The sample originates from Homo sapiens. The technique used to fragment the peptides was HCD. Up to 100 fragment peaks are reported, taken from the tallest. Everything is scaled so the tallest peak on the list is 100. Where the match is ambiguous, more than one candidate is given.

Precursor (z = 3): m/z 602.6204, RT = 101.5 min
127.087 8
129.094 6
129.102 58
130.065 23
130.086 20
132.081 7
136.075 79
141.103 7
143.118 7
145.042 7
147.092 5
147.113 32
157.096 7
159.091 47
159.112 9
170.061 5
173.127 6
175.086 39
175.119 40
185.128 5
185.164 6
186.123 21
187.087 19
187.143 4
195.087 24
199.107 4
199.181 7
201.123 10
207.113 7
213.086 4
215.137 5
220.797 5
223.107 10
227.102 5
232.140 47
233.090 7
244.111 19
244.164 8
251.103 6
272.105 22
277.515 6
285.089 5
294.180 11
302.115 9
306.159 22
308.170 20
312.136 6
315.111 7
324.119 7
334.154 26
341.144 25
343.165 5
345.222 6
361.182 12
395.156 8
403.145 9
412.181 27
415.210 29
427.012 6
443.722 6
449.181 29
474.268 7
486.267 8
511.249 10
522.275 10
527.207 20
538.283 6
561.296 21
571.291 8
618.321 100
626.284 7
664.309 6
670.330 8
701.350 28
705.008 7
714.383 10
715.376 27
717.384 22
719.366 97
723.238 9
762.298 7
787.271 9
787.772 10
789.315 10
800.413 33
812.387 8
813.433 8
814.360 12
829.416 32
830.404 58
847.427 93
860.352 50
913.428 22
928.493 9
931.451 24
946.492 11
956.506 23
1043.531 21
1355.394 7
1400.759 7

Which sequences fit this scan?
FWDPENAVQTGSIEGR - high, 99%

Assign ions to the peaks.
175.119 = y(1) | 232.140 = y(2) | 361.182 = y(3) | 474.268 = y(4) | 561.296 = y(5) | 618.321 = y(6) | 719.366 = y(7) | 847.427 = y(8) | 946.492 = y(9) | 334.154 = b(2) | 449.181 = b(3) | 789.315 = b(6) | 860.352 = b(7) | 701.350 = y(7)-H2O | 829.416 = y(8)-H2O | 830.404 = y(8)-NH3 | 415.210 = y(8)-H2O++ | 670.330 = y(13)-H2O++ | 306.159 = a(2) | 173.127 = internal-SI-CO | 199.107 = internal-PE-CO | 201.123 = internal-SI | 213.086 = internal-DP | 227.102 = internal-PE | 341.144 = internal-PEN | 412.181 = internal-PENA | 511.249 = internal-PENAV | 159.091 = imm W

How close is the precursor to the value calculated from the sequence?
Against the calculated m/z of 602.6200, the error is +0.7 ppm.